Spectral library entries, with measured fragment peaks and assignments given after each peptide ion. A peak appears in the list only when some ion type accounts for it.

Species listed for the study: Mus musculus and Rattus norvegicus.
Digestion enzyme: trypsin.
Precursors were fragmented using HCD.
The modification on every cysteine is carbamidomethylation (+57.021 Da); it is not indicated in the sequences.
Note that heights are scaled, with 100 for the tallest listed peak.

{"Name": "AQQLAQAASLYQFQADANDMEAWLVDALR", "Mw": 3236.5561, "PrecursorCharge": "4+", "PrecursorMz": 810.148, "peaks": {"101.071": [18.3, "imm(Q)"], "104.053": [11.5, "imm(M)"], "120.081": [36.9, "imm(F)"], "136.075": [38.4, "imm(Y)"], "159.091": [75.1, "imm(W)"], "175.119": [29.7, "y1"], "183.076": [12.2, "b2-NH3"], "200.103": [32.9, "b2"], "242.149": [10.7, "int(QL)"], "258.122": [8.3, "int(AW)"], "271.141": [6.8, "int(AQA)"], "276.134": [9.9, "int(QF)"], "288.202": [6.9, "y2"], "292.129": [19.2, "int(YQ)"], "301.114": [8.8, "int(DAN)"], "313.186": [7.8, "int(QLA)"], "328.159": [19.6, "b3"], "359.240": [38.7, "y3"], "387.166": [9.1, "int(EAW)"], "424.217": [6.9, "b4-NH3"], "441.245": [19.4, "b4"], "474.267": [55.0, "y4"], "495.257": [8.0, "b5-NH3"], "512.279": [20.4, "b5"], "573.335": [100.0, "y5"], "640.338": [13.3, "b6"], "686.419": [82.0, "y6"], "694.355": [6.7, "b7-NH3"], "711.379": [17.3, "b7"], "765.393": [6.0, "b8-NH3"], "782.409": [16.2, "b8"], "851.433": [12.5, "b9-H2O"], "869.440": [10.9, "b9"], "872.498": [59.9, "y7"], "943.536": [48.5, "y8"], "964.513": [11.6, "b10-H2O"], "982.516": [6.8, "b10"], "1072.577": [28.9, "y9"], "1203.610": [12.4, "y10"], "1432.698": [6.5, "y12"], "1503.710": [6.5, "y13"]}}
Match probability: 0.99

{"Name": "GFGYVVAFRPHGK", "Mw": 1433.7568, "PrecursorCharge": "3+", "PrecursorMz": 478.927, "peaks": {"110.071": [25.8, "imm(H)"], "120.081": [100.0, "imm(F)"], "129.102": [31.3, "y1-H2O"], "130.086": [5.5, "y1-NH3"], "136.075": [26.5, "imm(Y)"], "147.112": [9.0, "y1"], "171.149": [10.4, "int(VV-CO)"], "177.102": [91.2, "a2"], "193.097": [23.1, "int(GY-CO)"], "199.143": [5.6, "int(VV)"], "204.135": [8.7, "y2"], "205.097": [15.2, "b2"], "219.112": [5.8, "int(AF)"], "221.092": [28.8, "int(GY)"], "262.118": [6.0, "b3"], "320.160": [21.3, "int(GYV)"], "406.729": [7.1, "y7 2+"], "456.265": [20.0, "y8 2+"], "505.799": [14.0, "y9 2+"], "587.329": [3.9, "y10 2+"], "594.342": [4.9, "y5"], "615.843": [15.4, "y11 2+"], "741.412": [15.3, "y6"], "812.450": [39.4, "y7"], "911.520": [31.1, "y8"], "1010.580": [6.3, "y9"], "1011.598": [3.8, "y9 13C"]}}
Match probability: 0.99

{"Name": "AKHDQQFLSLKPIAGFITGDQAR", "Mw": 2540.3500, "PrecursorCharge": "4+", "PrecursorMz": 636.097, "peaks": {"101.071": [3.8, "imm(Q)"], "110.071": [6.5, "imm(H)"], "120.081": [56.0, "imm(F)"], "159.076": [5.2, "int(TG)"], "173.128": [3.6, "int(LS-CO)"], "175.119": [15.9, "y1"], "183.149": [14.6, "int(PI-CO)"], "187.143": [4.4, "int(IT-CO)"], "201.123": [4.5, "int(LS)"], "211.144": [7.7, "int(PI)"], "215.138": [5.6, "int(IT)"], "226.155": [5.6, "int(KP)"], "282.181": [6.2, "int(PIA)"], "324.158": [12.7, "y6 2+"], "339.204": [4.2, "int(PIAG)"], "374.214": [21.1, "y3"], "419.695": [3.7, "b7-NH3 2+"], "428.210": [4.2, "b7 2+"], "452.225": [3.9, "b4"], "484.748": [6.0, "b8 2+"], "486.270": [8.2, "int(PIAGF)"], "489.240": [13.4, "y4"], "546.262": [61.4, "y5"], "647.309": [100.0, "y6"], "708.339": [4.4, "b6"], "760.394": [17.8, "y7"], "817.952": [14.5, "b15 2+"], "855.414": [3.8, "b7"], "891.486": [20.7, "b16 2+"], "964.481": [3.9, "y9"], "968.497": [9.4, "b8"], "969.488": [6.7, "b8 13C"], "1017.517": [17.4, "y10-H2O"], "1055.526": [4.6, "b9"], "1150.596": [4.0, "b10-H2O"], "1168.609": [11.7, "b10"], "1169.598": [6.1, "b10 13C"], "1245.661": [4.3, "y12"]}}
Match probability: 0.99

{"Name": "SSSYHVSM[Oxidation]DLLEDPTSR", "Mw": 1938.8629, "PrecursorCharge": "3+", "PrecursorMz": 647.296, "peaks": {"102.055": [8.5, "imm(E)"], "104.053": [4.7, "imm(M)"], "110.071": [12.9, "imm(H)"], "136.076": [8.6, "imm(Y)"], "147.076": [8.7, "a2"], "175.071": [9.8, "b2"], "175.119": [15.0, "y1"], "215.139": [6.2, "int(LE-CO)"], "230.629": [10.4, "y4 2+"], "237.133": [3.3, "int(HV)"], "243.133": [6.4, "int(LE)"], "262.149": [4.4, "y2"], "363.196": [3.6, "y3"], "388.161": [3.0, "int(SYH)"], "442.242": [8.8, "y4-H2O"], "460.250": [100.0, "y4"], "496.690": [3.8, "b9-H2O 2+"], "505.697": [15.2, "b9 2+"], "534.234": [3.2, "a5"], "562.229": [9.2, "b5"], "575.277": [24.9, "y5"], "661.294": [11.9, "b6"], "704.318": [45.8, "y6"], "748.330": [3.1, "b7"], "817.403": [36.4, "y7"], "946.383": [5.9, "b9-CH4SO"], "1010.385": [41.2, "b9"], "1059.466": [3.1, "b10-CH4SO"], "1123.471": [17.9, "b10"]}}
Match probability: 0.99

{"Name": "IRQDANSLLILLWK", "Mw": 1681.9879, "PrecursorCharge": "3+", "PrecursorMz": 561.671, "peaks": {"129.102": [20.5, "y1-H2O"], "130.086": [14.8, "y1-NH3"], "147.113": [34.3, "y1"], "159.091": [45.2, "imm(W)"], "173.128": [22.9, "int(SL-CO)"], "199.180": [52.4, "int(LL-CO)"], "201.122": [12.9, "int(SL)"], "202.081": [7.1, "int(NS)"], "227.175": [66.8, "int(LL)"], "253.166": [12.4, "b2-NH3"], "270.191": [8.9, "b2"], "272.175": [10.3, "int(LW-CO)"], "300.170": [14.7, "int(LW)"], "315.179": [6.9, "y2-H2O"], "316.164": [13.1, "y2-NH3"], "333.191": [100.0, "y2"], "340.259": [62.3, "int(LLI)"], "349.680": [7.1, "b6 2+"], "384.193": [37.0, "b7-H2O 2+"], "384.688": [26.2, "b7-NH3 2+"], "393.198": [32.5, "b7 2+"], "413.253": [10.0, "int(LLW)"], "440.735": [9.5, "b8-H2O 2+"], "446.275": [53.9, "y3"], "453.342": [17.7, "int(LLIL)"], "513.278": [44.7, "b4"], "526.335": [12.5, "int(ILLW)"], "559.359": [70.4, "y4"], "584.313": [41.6, "b5"], "672.442": [83.2, "y5"], "698.356": [47.5, "b6"], "757.394": [22.0, "a7"], "767.377": [57.0, "b7-H2O"], "785.384": [82.0, "b7"], "785.528": [88.9, "y6"], "880.468": [12.0, "b8-H2O"], "881.452": [16.2, "b8-NH3"], "985.636": [8.4, "y8"], "994.530": [12.0, "b9-NH3"], "1011.554": [22.3, "b9"]}}
Match probability: 0.99